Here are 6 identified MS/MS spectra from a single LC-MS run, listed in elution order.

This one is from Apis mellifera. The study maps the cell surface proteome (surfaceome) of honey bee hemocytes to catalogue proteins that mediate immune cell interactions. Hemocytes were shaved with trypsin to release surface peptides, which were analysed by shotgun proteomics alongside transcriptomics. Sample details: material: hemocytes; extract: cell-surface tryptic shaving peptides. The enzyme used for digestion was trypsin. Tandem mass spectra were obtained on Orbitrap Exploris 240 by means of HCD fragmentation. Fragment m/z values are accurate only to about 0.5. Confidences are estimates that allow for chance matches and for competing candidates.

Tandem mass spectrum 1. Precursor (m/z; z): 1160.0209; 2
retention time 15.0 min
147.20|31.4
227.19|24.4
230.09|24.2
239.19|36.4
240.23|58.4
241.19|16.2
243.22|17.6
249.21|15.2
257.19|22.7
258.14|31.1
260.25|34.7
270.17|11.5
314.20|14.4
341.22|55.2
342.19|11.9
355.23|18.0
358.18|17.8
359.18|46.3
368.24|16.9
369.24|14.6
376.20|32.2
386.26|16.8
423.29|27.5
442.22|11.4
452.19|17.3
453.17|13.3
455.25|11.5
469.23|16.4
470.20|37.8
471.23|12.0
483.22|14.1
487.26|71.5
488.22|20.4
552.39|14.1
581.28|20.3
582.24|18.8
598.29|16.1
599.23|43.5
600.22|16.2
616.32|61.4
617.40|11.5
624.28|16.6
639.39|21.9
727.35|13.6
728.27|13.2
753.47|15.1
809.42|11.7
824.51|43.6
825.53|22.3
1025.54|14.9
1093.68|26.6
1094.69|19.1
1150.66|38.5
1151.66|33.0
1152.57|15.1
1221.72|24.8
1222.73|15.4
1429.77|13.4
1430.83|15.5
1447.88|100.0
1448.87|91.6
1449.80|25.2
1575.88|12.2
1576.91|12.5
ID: (+42.01)-SDNQEQKPEAGPGDANSEYIK
Probability: 99%
Alternatives: none found
What each peak is: 1447.88 y14; 1448.87 y14 isotope; 487.26 b4; 616.32 b5; 341.22 b3-H2O; 359.18 b3; 824.51 y7; 599.23 b5-NH3; 1150.66 y11; 470.20 b4-NH3; 260.25 y2; 1151.66 y11 isotope; 147.20 y1; 423.29 y3; 1093.68 y10; 1221.72 y12; 227.19 b2-H2O; 825.53 y7 isotope; 639.39 y5; 488.22 b4 isotope; 1094.69 y10 isotope; 243.22 y2-NH3; 469.23 b4-H2O; 600.22 b5-NH3 isotope; 598.29 b5-H2O; 1430.83 y14-NH3; 1222.73 y12 isotope; 753.47 y6; 552.39 y4; 727.35 b6-NH3; 1429.77 y14-H2O; 1576.91 y15 isotope; 1575.88 y15; 471.23 b4-NH3 isotope; 617.40 b5 isotope

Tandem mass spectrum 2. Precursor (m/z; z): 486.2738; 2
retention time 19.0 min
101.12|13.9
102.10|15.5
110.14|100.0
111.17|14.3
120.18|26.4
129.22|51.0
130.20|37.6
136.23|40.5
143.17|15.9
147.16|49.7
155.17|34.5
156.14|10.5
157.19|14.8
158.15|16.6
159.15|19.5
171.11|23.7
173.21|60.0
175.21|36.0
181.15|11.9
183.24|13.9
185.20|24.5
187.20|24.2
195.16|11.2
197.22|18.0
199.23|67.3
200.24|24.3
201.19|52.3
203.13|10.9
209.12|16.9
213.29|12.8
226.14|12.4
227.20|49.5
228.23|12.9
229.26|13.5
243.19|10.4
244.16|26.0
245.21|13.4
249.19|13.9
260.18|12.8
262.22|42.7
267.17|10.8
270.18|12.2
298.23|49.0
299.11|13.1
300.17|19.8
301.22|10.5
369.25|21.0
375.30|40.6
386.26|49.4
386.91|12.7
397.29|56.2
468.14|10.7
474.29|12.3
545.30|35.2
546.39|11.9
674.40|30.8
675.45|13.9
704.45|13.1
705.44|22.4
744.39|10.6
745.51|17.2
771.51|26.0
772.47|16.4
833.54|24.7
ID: LSPEAVIDK
Probability: 99%
Alternatives: none found
What each peak is: 173.21 a2; 201.19 b2; 129.22 y1-H2O; 147.16 y1; 386.26 y7++; 298.23 b3; 262.22 y2; 375.30 y3; 545.30 y5; 674.40 y6; 771.51 y7; 244.16 y2-H2O; 772.47 y7 isotope; 675.45 y6 isotope; 183.24 b2-H2O; 474.29 y4; 270.18 a3; 546.39 y5 isotope

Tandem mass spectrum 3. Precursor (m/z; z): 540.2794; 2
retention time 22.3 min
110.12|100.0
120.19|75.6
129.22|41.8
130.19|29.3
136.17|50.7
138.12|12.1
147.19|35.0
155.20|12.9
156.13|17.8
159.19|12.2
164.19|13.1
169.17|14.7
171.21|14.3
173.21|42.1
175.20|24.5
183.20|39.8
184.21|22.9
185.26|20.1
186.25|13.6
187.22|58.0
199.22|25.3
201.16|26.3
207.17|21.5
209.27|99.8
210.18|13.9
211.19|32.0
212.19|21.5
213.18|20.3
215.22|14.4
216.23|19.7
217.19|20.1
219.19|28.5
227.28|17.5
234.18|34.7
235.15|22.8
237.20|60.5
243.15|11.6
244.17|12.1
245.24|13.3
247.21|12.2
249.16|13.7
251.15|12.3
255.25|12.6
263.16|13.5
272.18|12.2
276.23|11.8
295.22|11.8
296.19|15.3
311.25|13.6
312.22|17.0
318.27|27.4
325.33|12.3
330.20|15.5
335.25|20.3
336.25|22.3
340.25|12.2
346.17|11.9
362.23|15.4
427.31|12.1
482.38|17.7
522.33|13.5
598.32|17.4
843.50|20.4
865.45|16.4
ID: HVVFDFTSK
Probability: 99%
Alternatives: none found
What each peak is: 209.27 a2; 120.19 Imm-F; 237.20 b2; 129.22 y1-H2O; 147.19 y1; 234.18 y2; 219.19 b2-H2O; 318.27 b3-H2O or y3-NH3; 336.25 b3; 843.50 y7; 335.25 y3; 217.19 y2-NH3; 216.23 y2-H2O; 482.38 y4; 598.32 b5

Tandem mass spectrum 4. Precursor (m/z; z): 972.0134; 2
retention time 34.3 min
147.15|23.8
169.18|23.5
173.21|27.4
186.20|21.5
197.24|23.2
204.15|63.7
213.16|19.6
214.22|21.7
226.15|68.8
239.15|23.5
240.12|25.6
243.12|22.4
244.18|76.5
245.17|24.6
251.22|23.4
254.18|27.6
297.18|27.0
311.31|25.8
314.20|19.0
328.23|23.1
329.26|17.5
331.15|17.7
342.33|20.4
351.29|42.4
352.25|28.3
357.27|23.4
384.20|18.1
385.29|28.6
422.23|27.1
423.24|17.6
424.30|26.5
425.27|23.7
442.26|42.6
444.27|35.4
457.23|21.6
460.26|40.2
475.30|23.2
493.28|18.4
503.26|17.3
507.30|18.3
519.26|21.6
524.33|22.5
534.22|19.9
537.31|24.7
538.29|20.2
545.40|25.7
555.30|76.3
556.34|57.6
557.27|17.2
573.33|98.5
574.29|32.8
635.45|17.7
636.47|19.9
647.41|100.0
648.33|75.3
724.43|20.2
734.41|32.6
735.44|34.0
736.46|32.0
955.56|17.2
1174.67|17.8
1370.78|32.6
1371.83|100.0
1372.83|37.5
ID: ESDKIPVNGGVLSPGAAFGK
Probability: 99%
Alternatives: none found
What each peak is: 647.41 y7; 573.33 b5; 555.30 b5-H2O; 204.15 y2; 442.26 b4-H2O; 351.29 y3; 460.26 b4; 574.29 b5 isotope; 734.41 y8; 1370.78 y15; 422.23 y4; 545.40 a5; 147.15 y1; 475.30 y5-H2O; 186.20 y2-H2O; 314.20 b3-H2O; 493.28 y5; 1174.67 y13

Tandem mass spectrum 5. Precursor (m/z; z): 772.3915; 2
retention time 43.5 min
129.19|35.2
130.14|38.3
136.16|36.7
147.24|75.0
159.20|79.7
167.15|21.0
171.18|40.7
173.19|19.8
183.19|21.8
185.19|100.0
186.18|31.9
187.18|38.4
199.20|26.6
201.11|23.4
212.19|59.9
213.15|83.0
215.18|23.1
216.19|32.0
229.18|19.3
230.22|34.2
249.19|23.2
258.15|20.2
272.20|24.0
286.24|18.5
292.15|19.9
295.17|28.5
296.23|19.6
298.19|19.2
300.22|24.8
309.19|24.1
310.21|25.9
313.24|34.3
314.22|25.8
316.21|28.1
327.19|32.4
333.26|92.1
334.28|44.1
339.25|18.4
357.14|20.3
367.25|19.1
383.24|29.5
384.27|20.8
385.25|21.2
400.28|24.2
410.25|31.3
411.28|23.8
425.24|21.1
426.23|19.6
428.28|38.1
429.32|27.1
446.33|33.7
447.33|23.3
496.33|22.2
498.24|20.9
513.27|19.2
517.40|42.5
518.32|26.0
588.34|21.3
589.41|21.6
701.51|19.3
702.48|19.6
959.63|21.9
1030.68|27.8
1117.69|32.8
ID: DPNTSAQELAALWK
Probability: 99%
Alternatives: none found
What each peak is: 185.19 a2; 333.26 y2; 213.15 b2; 159.20 Imm-W; 147.24 y1; 517.40 y4; 428.28 b4; 129.19 y1-H2O; 446.33 y3; 327.19 b3; 410.25 b4-H2O; 316.21 y2-NH3; 310.21 b3-NH3; 400.28 a4; 309.19 b3-H2O; 588.34 y5; 498.24 b5-NH3; 701.51 y6

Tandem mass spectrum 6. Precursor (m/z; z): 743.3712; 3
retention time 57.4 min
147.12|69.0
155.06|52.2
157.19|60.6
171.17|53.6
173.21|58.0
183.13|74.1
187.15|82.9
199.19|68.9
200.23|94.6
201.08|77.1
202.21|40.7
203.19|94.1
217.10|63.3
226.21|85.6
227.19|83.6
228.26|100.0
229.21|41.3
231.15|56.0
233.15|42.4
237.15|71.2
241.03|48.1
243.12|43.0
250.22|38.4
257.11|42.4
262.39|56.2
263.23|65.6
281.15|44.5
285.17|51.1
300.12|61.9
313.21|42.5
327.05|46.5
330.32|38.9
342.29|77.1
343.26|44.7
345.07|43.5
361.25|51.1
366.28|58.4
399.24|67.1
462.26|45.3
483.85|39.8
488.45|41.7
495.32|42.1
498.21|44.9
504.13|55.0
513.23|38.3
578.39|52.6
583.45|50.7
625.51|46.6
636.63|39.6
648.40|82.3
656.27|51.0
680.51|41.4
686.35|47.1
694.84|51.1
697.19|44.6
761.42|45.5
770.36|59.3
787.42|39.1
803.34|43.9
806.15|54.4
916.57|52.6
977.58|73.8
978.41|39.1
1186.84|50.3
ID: YTTEELNFPGVSIESVTVDK
Probability: 98%
Alternatives: none found
What each peak is: 648.40 y6; 977.58 y9; 237.15 a2; 147.12 y1; 366.28 b3; 361.25 y3; 462.26 y4; 495.32 b4; 978.41 y9 isotope